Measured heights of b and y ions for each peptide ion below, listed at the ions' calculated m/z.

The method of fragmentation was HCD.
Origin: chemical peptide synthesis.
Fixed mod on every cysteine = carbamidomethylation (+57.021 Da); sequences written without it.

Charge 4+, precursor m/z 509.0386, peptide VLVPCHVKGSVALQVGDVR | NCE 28
175.12 7.00% y1
213.16 89.01% b2
273.16 8.00% y5++
274.19 85.01% y2
312.23 23.00% b3
337.19 7.00% y6++
389.21 9.00% y3
393.73 3.00% y7++
446.24 87.99% y4
454.26 5.00% b13+++
496.95 6.00% b14+++
539.30 3.00% b10++
545.30 100.00% y5
574.64 12.00% y16+++
607.66 13.00% y17+++
624.35 23.00% b12++
673.36 33.01% y6
680.89 11.00% b13++
706.37 4.00% b6
744.92 10.00% b14++
786.45 5.00% y7
812.93 3.00% y15++
857.48 3.00% y8
861.46 4.00% y16++

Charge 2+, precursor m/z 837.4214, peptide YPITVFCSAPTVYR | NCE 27
175.12 6.00% y1
261.12 37.99% b2
338.18 7.00% y2
374.21 20.00% b3
437.25 2.00% y3
475.26 20.00% b4
538.30 2.00% y4
550.76 3.00% y9++
574.32 18.01% b5
635.35 29.00% y5
650.82 2.00% y11++
706.39 14.00% y6
721.39 7.00% b6
755.89 33.01% y13++
793.42 25.00% y7
881.42 2.00% b7
953.45 42.99% y8
968.45 1.00% b8
1039.49 4.00% b9
1100.52 100.00% y9
1199.59 34.01% y10
1300.64 60.01% y11
1336.66 1.00% b12
1413.72 18.99% y12
1510.77 2.00% y13

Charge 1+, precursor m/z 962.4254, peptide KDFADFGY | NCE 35
182.08 16.00% y1
239.10 18.99% y2
244.13 97.02% b2
386.17 13.00% y3
391.20 68.02% b3
462.23 70.02% b4
572.24 3.00% y5
577.26 100.00% b5
719.30 4.00% y6
724.33 33.01% b6
781.35 16.00% b7

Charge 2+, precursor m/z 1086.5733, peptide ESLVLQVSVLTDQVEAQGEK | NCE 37
147.11 13.70% y1
217.08 43.85% b2
330.17 100.00% b3
333.18 47.95% y3
429.23 47.95% b4
461.24 35.62% y4
532.27 82.18% y5
542.32 20.54% b5
661.32 71.24% y6
760.38 32.89% y7
888.44 16.44% y8
1003.47 23.29% y9
1104.52 41.09% y10
1217.60 27.39% y11
1316.67 13.70% y12
1403.70 32.89% y13
1502.77 16.44% y14

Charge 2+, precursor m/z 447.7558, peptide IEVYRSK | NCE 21
147.11 3.00% y1
234.14 2.00% y2
243.13 68.99% b2
326.69 12.00% y5++
342.20 7.00% b3
390.25 3.00% y3
391.21 18.01% y6++
553.31 28.00% y4
652.38 100.00% y5
661.37 2.00% b5
781.42 34.01% y6

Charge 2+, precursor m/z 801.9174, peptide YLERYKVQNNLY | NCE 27
277.15 13.05% b2
295.17 8.70% y2
523.25 4.35% y4
540.80 8.70% b8++
562.30 17.40% b4
597.82 26.10% b9++
599.32 4.35% y9++
651.31 13.05% y5
654.84 56.54% b10++
663.84 4.35% y10++
711.38 100.00% b11++
720.39 17.40% y11++
725.36 21.74% b5
750.38 4.35% y6
853.46 39.14% b6
952.53 43.48% b7
1080.58 34.79% b8
1194.63 17.40% b9
1308.67 4.35% b10

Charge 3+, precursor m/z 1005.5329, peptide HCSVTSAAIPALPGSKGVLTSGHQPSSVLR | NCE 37
175.12 52.34% y1
288.20 10.47% y2
298.10 100.00% b2
372.16 9.30% b7++
385.13 23.25% b3
484.20 29.08% b4
658.39 80.22% y6
672.28 11.63% b6
743.31 25.59% b7
783.44 12.79% y15++
786.45 16.28% y7
814.35 93.02% b8
903.99 70.95% y18++
923.51 17.44% y8
927.44 68.60% b9
980.53 26.73% y9
1044.58 26.73% y21++
1067.56 52.34% y10
1095.53 16.28% b11
1168.61 72.07% y11
1208.61 10.47% b12
1281.69 48.83% y12
1380.76 17.44% y13
1420.74 15.11% b29++
1437.78 45.34% y14
1565.88 15.11% y15
1806.98 32.57% y18

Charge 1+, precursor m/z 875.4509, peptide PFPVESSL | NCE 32
132.10 2.00% y1
219.13 8.00% y2
245.13 54.00% b2
342.18 21.00% b3
435.21 11.00% y4
441.25 17.00% b4
534.28 4.00% y5
570.29 14.00% b5
631.33 100.00% y6
657.32 8.00% b6
744.36 4.00% b7
778.40 18.99% y7

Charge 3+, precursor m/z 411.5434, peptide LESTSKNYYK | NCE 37
147.11 100.00% y1
243.13 27.00% b2
310.18 77.98% y2
358.19 5.00% y5++
401.71 16.00% y6++
452.23 15.00% y7++
473.24 36.01% y3
495.75 10.00% y8++
560.27 1.00% y9++
587.28 52.00% y4
715.38 23.00% y5
760.38 2.00% b7
802.41 40.99% y6
903.46 10.00% y7
990.49 2.00% y8

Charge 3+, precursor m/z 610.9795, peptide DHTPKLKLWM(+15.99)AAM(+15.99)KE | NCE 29
148.06 36.96% y1
253.09 100.00% b2
276.16 19.57% y2
354.14 54.35% b3
410.74 4.35% b7++
423.19 6.52% y3
449.69 2.17% y7++
467.28 2.17% b8++
494.23 6.52% y4
560.32 4.35% b9++
565.27 13.05% y5
626.83 2.17% y10++
690.87 4.35% y11++
692.37 6.52% b6
704.87 4.35% b12++
712.30 8.70% y6
739.40 47.83% y12++
778.39 10.87% b13++
789.92 23.91% y13++
820.47 2.17% b7
842.44 4.35% b14++
898.38 6.52% y7
1011.46 2.17% y8

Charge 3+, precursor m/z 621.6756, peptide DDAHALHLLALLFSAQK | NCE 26
147.11 6.00% y1
231.06 4.00% b2
275.17 4.00% y2
302.10 1.00% b3
346.21 5.00% y3
347.20 2.00% y6++
380.67 40.99% b7++
403.74 2.00% y7++
433.24 15.00% y4
437.21 75.00% b8++
439.16 5.00% b4
493.76 52.00% b9++
495.80 1.00% y9++
510.19 4.00% b5
529.27 100.00% b10++
552.34 1.00% y10++
580.31 47.00% y5
585.82 45.00% b11++
620.87 4.00% y11++
623.28 6.00% b6
642.36 18.01% b12++
677.42 2.00% y12++
693.39 40.99% y6
712.93 5.00% y13++
715.89 5.00% b13++
759.41 3.00% b14++
760.34 22.00% b7
781.46 6.00% y14++
806.48 29.00% y7
816.98 4.00% y15++
858.96 1.00% b16++
873.42 9.00% b8
877.51 45.00% y8
986.51 2.00% b9
990.60 21.00% y9
1057.54 6.00% b10
1103.68 3.00% y10
1170.63 4.00% b11
1283.71 1.00% b12

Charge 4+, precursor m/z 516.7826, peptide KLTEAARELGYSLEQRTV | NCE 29
118.09 20.00% y1
219.13 3.00% y2
242.19 4.00% b2
252.15 3.00% y4++
316.67 5.00% y5++
373.21 11.00% y6++
375.24 15.00% y3
385.73 1.00% b7++
416.73 2.00% y7++
440.57 5.00% b12+++
450.25 2.00% b8++
472.28 2.00% b4
503.29 85.99% y4
506.79 8.00% b9++
535.30 45.00% b10++
543.31 1.00% b5
616.00 4.00% b16+++
616.84 50.00% b11++
632.34 100.00% y5
649.68 5.00% b17+++
660.35 99.02% b12++
716.89 13.00% b13++
745.42 14.00% y6
781.41 3.00% b14++
832.45 4.00% y7
1069.60 1.00% b10

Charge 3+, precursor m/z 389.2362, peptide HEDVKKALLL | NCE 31
132.10 68.99% y1
245.19 12.00% y2
267.11 42.99% b2
369.20 9.00% b6++
382.14 100.00% b3
392.79 6.00% y7++
404.72 24.00% b7++
461.26 35.01% b8++
481.20 22.00% b4
517.80 14.00% b9++
557.40 11.00% y5
609.30 10.00% b5
685.50 7.00% y6
737.39 5.00% b6